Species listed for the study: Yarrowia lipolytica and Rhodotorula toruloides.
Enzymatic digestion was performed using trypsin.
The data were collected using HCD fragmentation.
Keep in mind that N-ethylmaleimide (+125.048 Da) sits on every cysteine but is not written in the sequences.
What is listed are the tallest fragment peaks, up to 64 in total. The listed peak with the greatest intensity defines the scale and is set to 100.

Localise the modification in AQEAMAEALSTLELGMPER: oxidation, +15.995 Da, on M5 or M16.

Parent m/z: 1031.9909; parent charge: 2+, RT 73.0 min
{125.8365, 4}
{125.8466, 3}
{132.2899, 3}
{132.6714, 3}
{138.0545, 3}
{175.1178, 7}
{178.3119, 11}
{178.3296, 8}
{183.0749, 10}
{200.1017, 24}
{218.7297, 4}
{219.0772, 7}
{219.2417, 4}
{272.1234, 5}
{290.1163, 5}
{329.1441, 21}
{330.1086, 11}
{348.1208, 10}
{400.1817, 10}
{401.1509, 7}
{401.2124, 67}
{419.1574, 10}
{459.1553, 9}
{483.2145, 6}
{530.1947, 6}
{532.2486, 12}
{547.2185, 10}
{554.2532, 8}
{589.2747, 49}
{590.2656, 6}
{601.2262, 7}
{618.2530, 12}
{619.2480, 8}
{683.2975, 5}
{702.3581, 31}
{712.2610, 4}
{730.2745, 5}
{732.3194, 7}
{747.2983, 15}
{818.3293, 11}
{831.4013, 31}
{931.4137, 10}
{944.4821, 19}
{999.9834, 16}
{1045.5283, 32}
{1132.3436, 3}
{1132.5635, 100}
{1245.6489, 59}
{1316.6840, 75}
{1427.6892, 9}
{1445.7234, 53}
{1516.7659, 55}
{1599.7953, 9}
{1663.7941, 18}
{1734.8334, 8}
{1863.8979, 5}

When tested against y10 at 1132.5635, y11 at 1245.6489 and y12 at 1316.6840, the placement at M5 holds and the placement at M16 does not. The site is M5, that is, AQEAM(ox)AEALSTLELGMPER.

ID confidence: 0.99
Annotated peaks:
ion	m/z
y1	175.12
b2-NH3	183.07
b2	200.10
internal-AM(ox)	219.08
internal-AEA	272.12
internal-AM(ox)A	290.12
b3	329.14
internal-EAM(ox)-H2O	330.11
internal-EAM(ox)	348.12
b4	400.18
y3	401.21
internal-EAM(ox)A	419.16
b5-CH4SO	483.21
b5-NH3	530.19
y4	532.25
b5	547.22
b6-CH4SO	554.25
y5	589.27
b6-NH3	601.23
b6	618.25
b7-CH4SO	683.30
y6	702.36
b7-NH3	730.27
b7	747.30
b8	818.33
y7	831.40
b9	931.41
y8	944.48
prec-CH4SO(2+)	999.98
y9	1045.53
y10	1132.56
y11	1245.65
y12	1316.68
y13	1445.72
y14	1516.77
y15-CH4SO	1599.80
y15	1663.79
y16	1734.83